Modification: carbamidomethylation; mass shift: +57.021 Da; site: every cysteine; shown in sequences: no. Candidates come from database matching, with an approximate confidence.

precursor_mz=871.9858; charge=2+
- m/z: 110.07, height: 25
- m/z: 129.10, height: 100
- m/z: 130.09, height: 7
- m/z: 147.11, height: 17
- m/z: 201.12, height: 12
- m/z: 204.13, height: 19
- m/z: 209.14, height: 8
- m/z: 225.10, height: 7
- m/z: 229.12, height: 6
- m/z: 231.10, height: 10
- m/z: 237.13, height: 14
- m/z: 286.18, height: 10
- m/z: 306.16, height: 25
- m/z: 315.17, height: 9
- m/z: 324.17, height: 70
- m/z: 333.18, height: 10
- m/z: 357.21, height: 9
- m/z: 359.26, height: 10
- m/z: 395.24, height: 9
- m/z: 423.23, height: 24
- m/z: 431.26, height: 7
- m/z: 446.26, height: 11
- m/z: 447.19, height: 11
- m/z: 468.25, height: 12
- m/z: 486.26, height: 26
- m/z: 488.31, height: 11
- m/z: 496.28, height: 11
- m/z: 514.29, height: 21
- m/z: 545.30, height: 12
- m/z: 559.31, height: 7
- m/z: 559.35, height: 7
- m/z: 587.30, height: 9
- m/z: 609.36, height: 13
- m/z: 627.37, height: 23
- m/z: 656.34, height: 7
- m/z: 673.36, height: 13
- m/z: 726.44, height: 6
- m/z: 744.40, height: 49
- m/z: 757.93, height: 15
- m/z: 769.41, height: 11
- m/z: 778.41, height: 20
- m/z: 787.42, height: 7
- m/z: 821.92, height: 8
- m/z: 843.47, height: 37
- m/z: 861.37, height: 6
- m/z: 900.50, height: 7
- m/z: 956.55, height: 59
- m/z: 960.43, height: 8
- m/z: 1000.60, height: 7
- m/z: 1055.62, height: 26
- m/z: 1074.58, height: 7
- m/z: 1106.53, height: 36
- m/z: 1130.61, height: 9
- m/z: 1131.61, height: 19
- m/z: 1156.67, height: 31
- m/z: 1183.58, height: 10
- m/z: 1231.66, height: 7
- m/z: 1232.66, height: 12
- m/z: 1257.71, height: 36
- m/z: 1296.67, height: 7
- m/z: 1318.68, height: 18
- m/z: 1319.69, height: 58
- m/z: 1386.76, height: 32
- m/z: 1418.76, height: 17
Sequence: DLKETTVLVAQNGNIK
Match confidence: 99%
Chemical formula: C75H131N21O26 | Theoretical neutral mass: 1741.9574 Da | Mass error: -0.2 ppm | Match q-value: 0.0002 | Protein: Versican core protein (VCAN, P13611) | Observed mass: 1741.957 Da | Order not fixed by the main ion series: D1-L2, G13-I15
Fragment ions:
y1-18: 129.10
y1-17: 130.09
y1: 147.11
a2: 201.12
b2: 229.12
b3: 357.21
y4: 431.26
b4-18: 468.25
b4: 486.26
y5: 545.30
a5: 559.31
b5: 587.30
y6-17: 656.34
y6: 673.36
y7: 744.40
y14(2+): 757.93
b7-18: 769.41
b7: 787.42
y8: 843.47
b8: 900.50
y9: 956.55
y10: 1055.62
y11: 1156.67
y12: 1257.71
y13: 1386.76
Further peaks fit a co-eluting peptide: VSHVSTGGGASLELLEGK [z=2] - y2 204.13, b3 324.17, y3 333.18, b4 423.23, y4 446.26, y5 559.35, y12 1130.61, y13 1231.66, y14 1318.68

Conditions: The sample was taken from Homo sapiens. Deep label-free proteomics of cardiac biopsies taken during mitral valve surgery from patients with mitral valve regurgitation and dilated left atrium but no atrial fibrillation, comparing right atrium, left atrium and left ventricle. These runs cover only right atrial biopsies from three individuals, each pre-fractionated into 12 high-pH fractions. The peptides result from digestion with trypsin. Setup: Q Exactive, HCD.